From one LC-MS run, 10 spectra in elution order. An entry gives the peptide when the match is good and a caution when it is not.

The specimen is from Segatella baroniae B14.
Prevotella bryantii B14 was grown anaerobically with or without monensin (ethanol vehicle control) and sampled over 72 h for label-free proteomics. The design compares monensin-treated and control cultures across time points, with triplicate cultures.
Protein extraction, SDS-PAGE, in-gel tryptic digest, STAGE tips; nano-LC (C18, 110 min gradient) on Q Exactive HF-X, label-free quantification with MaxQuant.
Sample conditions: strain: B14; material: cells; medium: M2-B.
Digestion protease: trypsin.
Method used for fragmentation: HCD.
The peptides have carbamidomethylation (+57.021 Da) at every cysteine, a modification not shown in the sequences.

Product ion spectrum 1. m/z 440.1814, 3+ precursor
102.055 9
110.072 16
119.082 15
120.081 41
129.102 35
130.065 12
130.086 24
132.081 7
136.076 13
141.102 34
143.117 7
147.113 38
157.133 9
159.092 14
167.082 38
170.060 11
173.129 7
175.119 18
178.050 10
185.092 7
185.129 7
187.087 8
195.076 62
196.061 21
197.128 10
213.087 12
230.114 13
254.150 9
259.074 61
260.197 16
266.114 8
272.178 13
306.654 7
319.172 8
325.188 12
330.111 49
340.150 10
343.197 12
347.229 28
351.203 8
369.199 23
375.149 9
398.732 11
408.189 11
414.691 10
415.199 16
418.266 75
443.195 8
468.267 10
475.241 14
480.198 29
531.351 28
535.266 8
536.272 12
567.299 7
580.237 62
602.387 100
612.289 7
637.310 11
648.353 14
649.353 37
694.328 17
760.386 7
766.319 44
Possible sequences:
#1 NDEMTDHWNR selected as M+1	55%
Explained peaks: 102.055 (imm(E)); 110.072 (imm(H)); 159.092 (imm(W)); 175.119 (y1); 306.654 (y4^2+); 414.691 (y6^2+); 475.241 (y3)

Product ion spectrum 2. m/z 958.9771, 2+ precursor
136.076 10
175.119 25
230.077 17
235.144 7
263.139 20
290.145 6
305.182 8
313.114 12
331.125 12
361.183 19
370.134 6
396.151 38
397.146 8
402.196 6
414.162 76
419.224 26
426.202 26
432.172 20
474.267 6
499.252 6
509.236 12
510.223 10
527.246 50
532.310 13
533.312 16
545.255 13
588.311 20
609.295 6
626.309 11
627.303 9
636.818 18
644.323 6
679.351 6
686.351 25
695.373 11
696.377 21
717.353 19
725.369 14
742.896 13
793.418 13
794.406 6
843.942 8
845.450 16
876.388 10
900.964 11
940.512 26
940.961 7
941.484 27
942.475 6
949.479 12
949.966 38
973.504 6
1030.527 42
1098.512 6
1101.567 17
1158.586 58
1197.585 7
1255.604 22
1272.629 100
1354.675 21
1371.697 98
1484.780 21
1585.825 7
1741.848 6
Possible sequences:
#1 DNTTIVNGAGQKENIADR selected as M+1	99%
Explained peaks: 175.119 (y1); 230.077 (b2); 290.145 (y2); 313.114 (b3-H2O); 331.125 (b3); 361.183 (y3); 414.162 (b4-H2O); 432.172 (b4); 474.267 (y4); 527.246 (b5-H2O); 545.255 (b5); 588.311 (y5); 626.309 (b6-H2O); 627.303 (b6-NH3); 636.818 (y12^2+); 644.323 (b6); 686.351 (y13^2+); 717.353 (y6); 742.896 (y14^2+); 793.418 (y15^2+); 843.942 (y16^2+); 845.450 (y7); 900.964 (y17^2+); 949.479 (prec-H2O^2+); 949.966 (prec-NH3^2+); 973.504 (y8); 1030.527 (y9); 1101.567 (y10); 1158.586 (y11); 1255.604 (y12-NH3); 1272.629 (y12); 1354.675 (y13-NH3); 1371.697 (y13); 1484.780 (y14); 1585.825 (y15); 1741.848 (b17)

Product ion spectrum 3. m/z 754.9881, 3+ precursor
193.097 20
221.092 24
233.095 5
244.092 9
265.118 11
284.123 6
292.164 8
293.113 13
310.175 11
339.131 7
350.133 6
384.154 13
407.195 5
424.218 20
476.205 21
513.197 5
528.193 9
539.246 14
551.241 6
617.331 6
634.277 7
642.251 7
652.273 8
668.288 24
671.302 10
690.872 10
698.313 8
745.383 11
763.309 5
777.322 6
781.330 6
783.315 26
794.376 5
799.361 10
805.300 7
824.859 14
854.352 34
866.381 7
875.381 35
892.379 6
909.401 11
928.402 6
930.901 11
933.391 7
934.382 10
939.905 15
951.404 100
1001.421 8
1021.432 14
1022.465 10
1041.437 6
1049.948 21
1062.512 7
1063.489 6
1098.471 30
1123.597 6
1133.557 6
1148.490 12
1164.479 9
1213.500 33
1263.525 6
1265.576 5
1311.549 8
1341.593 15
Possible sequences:
#1 YGYETGSYKDFPADEDNYK selected as M+1	99%
Explained peaks: 193.097 (a2); 221.092 (b2); 265.118 (int YE-CO); 284.123 (int PAD); 292.164 (y2-H2O); 293.113 (int YE); 310.175 (y2); 350.133 (int GYE); 384.154 (b3); 407.195 (y3-NH3); 424.218 (y3); 476.205 (y8^2+); 513.197 (b4); 528.193 (int PADED); 539.246 (y4); 668.288 (y5); 671.302 (y11^2+); 783.315 (y6); 824.859 (y14^2+); 854.352 (y7); 866.381 (y15-H2O^2+); 875.381 (y15^2+); 930.901 (y16-H2O^2+); 933.391 (y8-H2O); 934.382 (y8-NH3); 939.905 (y16^2+); 951.404 (y8); 1021.432 (y17^2+); 1041.437 (y18-NH3^2+); 1049.948 (y18^2+); 1098.471 (y9); 1164.479 (b10); 1213.500 (y10); 1311.549 (b11); 1341.593 (y11)

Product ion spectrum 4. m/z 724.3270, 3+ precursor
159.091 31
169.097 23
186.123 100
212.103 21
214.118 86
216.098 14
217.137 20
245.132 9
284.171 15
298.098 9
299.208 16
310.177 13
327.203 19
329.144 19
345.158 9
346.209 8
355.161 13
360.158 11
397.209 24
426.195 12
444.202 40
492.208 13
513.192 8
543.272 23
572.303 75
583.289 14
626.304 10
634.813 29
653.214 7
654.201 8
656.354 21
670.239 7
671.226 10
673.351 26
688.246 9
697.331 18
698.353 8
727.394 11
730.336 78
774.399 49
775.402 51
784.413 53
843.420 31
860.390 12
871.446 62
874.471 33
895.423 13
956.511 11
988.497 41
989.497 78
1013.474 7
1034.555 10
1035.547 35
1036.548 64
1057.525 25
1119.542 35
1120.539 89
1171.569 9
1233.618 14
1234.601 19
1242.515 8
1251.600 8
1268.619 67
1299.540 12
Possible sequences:
#1 NVN(+0.98)TDNGGEPNWSGALVCHK selected as M+1	55%
#2 NVNTDN(+0.98)GGEPNWSGALVCHK selected as M+1	35%
Explained peaks for the first candidate: 159.091 (imm(W)); 186.123 (a2); 214.118 (b2); 216.098 (int SGA); 284.171 (y2); 329.144 (b3); 444.202 (y3); 543.272 (y4); 626.304 (y11-NH3^2+); 634.813 (y11^2+); 656.354 (y5); 727.394 (y6); 784.413 (y7); 871.446 (y8); 1057.525 (y9); 1171.569 (y10); 1251.600 (y11-NH3); 1268.619 (y11)

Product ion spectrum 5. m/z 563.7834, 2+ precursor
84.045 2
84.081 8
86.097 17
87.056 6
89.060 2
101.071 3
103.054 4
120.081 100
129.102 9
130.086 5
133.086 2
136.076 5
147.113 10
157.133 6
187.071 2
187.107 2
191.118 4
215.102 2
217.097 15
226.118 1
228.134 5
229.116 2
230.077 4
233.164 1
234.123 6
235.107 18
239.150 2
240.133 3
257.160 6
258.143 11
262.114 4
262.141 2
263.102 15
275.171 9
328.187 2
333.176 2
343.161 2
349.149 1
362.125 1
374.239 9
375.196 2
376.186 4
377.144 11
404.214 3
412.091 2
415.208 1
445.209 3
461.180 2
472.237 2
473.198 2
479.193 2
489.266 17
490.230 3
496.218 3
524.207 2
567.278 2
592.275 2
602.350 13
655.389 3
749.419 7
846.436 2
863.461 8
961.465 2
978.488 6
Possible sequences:
#1 FDNFIDVQK selected as M+1	99%
Explained peaks: 84.045 (imm(Q-NH3)); 84.081 (imm(K-NH3)); 86.097 (imm(L/I)); 87.056 (imm(N)); 101.071 (imm(Q)); 120.081 (imm(F)); 129.102 (y1-H2O); 130.086 (y1-NH3); 147.113 (y1); 187.107 (int DV-CO); 215.102 (int DV); 228.134 (int VQ); 229.116 (int ID); 230.077 (int DN); 235.107 (a2); 257.160 (y2-H2O); 258.143 (y2-NH3); 263.102 (b2); 275.171 (y2); 328.187 (int IDV); 343.161 (int DVQ); 349.149 (a3); 374.239 (y3); 376.186 (int FID); 377.144 (b3); 472.237 (y4-NH3); 489.266 (y4); 490.230 (int DNFI); 496.218 (a4); 524.207 (b4); 602.350 (y5); 749.419 (y6); 846.436 (y7-NH3); 863.461 (y7); 961.465 (y8-NH3); 978.488 (y8)

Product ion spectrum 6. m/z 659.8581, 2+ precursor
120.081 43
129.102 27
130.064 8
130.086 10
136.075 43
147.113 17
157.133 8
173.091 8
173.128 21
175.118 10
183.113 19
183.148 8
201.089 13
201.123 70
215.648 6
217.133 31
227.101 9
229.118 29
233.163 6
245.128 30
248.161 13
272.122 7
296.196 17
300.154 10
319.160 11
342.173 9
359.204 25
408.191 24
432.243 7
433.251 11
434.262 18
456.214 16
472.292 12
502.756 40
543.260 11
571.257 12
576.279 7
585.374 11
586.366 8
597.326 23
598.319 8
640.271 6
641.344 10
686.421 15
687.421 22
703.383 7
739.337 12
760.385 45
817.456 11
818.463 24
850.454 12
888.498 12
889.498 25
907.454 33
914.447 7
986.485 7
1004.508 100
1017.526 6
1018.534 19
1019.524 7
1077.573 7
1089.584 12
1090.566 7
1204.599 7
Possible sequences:
#1 ISIPFYYSVTK selected as M+1	99%
Explained peaks: 120.081 (imm(F)); 129.102 (y1-H2O); 130.086 (y1-NH3); 136.075 (imm(Y)); 147.113 (y1); 173.128 (a2); 183.113 (b2-H2O); 201.123 (b2); 217.133 (int PF-CO); 245.128 (int PF); 248.161 (y2); 296.196 (b3-H2O); 408.191 (int PFY); 434.262 (y4); 502.756 (y8^2+); 571.257 (int PFYY); 597.326 (y5); 703.383 (b6-H2O); 760.385 (y6); 907.454 (y7); 1004.508 (y8)

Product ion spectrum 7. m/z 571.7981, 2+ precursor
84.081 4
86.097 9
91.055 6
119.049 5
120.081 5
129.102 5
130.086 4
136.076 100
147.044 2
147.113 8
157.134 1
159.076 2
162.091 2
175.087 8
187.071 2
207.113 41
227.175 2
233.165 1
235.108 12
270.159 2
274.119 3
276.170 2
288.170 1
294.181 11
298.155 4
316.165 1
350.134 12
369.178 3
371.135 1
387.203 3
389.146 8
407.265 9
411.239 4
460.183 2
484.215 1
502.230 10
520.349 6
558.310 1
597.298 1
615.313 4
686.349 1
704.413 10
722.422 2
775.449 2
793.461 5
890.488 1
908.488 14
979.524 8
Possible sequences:
#1 YADAW(+15.99)LLFK	90%
Explained peaks: 84.081 (imm(K-NH3)); 86.097 (imm(L/I)); 120.081 (imm(F)); 129.102 (y1-H2O); 130.086 (y1-NH3); 136.076 (imm(Y)); 147.113 (y1); 159.076 (int AD-CO); 187.071 (int AD); 207.113 (a2); 227.175 (int LL); 235.108 (b2); 274.119 (int AW(+15.99)); 276.170 (y2-H2O); 288.170 (int W(+15.99)L-CO); 294.181 (y2); 316.165 (int W(+15.99)L); 350.134 (b3); 387.203 (int AW(+15.99)L); 389.146 (int DAW(+15.99)); 407.265 (y3); 460.183 (int ADAW(+15.99)); 502.230 (int DAW(+15.99)L); 520.349 (y4); 722.422 (y5); 793.461 (y6); 908.488 (y7); 979.524 (y8)

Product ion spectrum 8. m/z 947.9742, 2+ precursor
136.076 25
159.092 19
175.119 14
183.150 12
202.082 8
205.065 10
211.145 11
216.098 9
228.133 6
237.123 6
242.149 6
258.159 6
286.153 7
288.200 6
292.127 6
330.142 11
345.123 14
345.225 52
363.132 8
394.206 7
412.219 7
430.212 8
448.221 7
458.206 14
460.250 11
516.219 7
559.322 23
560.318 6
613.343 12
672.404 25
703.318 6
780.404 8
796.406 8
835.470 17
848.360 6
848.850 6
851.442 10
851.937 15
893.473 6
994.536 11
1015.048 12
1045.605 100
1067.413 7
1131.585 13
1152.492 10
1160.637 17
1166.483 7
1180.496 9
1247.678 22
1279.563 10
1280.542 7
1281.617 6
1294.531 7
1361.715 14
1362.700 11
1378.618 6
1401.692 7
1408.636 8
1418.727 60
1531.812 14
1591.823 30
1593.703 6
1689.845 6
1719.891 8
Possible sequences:
#1 GM(+15.99)GTIGNSDPLYIVDGIR selected as M+1	99%
Explained peaks: 136.076 (imm(Y)); 175.119 (y1); 183.150 (int PL-CO); 202.082 (int NS); 205.065 (b2); 211.145 (int PL); 288.200 (y2); 345.123 (b4-H2O); 345.225 (y3); 363.132 (b4); 412.219 (b5-CH4SO); 458.206 (b5-H2O); 460.250 (y4); 559.322 (y5); 672.404 (y6); 835.470 (y7); 1045.605 (y9); 1160.637 (y10); 1247.678 (y11); 1361.715 (y12); 1401.692 (y13-NH3); 1418.727 (y13); 1531.812 (y14)

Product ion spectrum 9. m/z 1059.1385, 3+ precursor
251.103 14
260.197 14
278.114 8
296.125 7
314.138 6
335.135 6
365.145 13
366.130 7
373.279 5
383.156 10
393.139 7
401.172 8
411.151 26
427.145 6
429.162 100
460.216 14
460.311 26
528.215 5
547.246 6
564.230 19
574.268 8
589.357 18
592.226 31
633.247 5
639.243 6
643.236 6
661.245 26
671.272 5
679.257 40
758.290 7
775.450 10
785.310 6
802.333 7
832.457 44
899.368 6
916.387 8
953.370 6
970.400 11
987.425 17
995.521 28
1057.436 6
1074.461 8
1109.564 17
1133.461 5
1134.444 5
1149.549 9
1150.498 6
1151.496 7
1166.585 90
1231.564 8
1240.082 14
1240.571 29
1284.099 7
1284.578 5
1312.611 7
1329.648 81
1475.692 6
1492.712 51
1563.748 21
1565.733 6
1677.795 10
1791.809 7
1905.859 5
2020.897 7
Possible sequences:
#1 QTTDYSPSFQNNNNAYYGNYGWESILK selected as M+1	30%
#2 QTTDYSPSFQN(+0.98)NNNAYYGNYGWESILK	20%
#3 Q(+0.98)TTDYSPSFQNNNNAYYGNYGWESILK	15%
#4 QTTDYSPSFQNN(+0.98)NNAYYGNYGWESILK	10%
Explained peaks for the first candidate: 251.103 (int YS); 260.197 (y2); 278.114 (int NY); 314.138 (b3-NH3); 335.135 (int YGN); 366.130 (int DYS); 373.279 (y3); 429.162 (b4-NH3); 460.216 (int PSFQ); 460.311 (y4); 589.357 (y5); 592.226 (b5-NH3); 679.257 (b6-NH3); 832.457 (y7); 995.521 (y8); 1109.564 (y9); 1149.549 (y10-NH3); 1166.585 (y10); 1231.564 (y21-NH3^2+); 1312.611 (y11-NH3); 1329.648 (y11); 1475.692 (y12-NH3); 1492.712 (y12); 1563.748 (y13); 1677.795 (y14)

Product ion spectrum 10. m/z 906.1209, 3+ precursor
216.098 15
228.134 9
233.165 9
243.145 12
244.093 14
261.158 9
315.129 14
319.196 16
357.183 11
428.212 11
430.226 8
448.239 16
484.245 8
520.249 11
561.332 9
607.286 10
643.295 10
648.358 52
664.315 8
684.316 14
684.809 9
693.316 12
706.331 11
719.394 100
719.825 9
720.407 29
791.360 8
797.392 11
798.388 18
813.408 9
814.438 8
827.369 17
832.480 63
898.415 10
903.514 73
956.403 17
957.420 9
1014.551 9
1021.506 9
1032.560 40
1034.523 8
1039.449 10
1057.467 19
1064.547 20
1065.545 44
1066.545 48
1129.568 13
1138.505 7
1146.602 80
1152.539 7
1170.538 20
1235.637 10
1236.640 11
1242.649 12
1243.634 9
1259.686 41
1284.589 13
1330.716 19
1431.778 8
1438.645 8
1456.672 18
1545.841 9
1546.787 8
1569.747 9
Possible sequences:
#1 NKNYSGYETLNTALNEAIASLETAK selected as M+1	99%
Explained peaks: 216.098 (int NT); 228.134 (int LN); 243.145 (b2); 244.093 (int NE); 315.129 (int NEA); 319.196 (y3); 357.183 (b3); 428.212 (int ALNE); 430.226 (y4-H2O); 448.239 (y4); 520.249 (b4); 561.332 (y5); 607.286 (b5); 648.358 (y6); 664.315 (b6); 684.316 (b12-H2O^2+); 684.809 (b12-NH3^2+); 693.316 (b12^2+); 719.394 (y7); 719.825 (b13-H2O^2+); 827.369 (b7); 832.480 (y8); 898.415 (b16-NH3^2+); 903.514 (y9); 956.403 (b8); 1014.551 (y10-H2O); 1032.560 (y10); 1034.523 (b19^2+); 1039.449 (b9-H2O); 1057.467 (b9); 1129.568 (y11-NH3); 1146.602 (y11); 1152.539 (b10-H2O); 1170.538 (b10); 1242.649 (y12-NH3); 1259.686 (y12); 1284.589 (b11); 1330.716 (y13); 1431.778 (y14); 1438.645 (b13-H2O); 1456.672 (b13); 1545.841 (y15); 1569.747 (b14)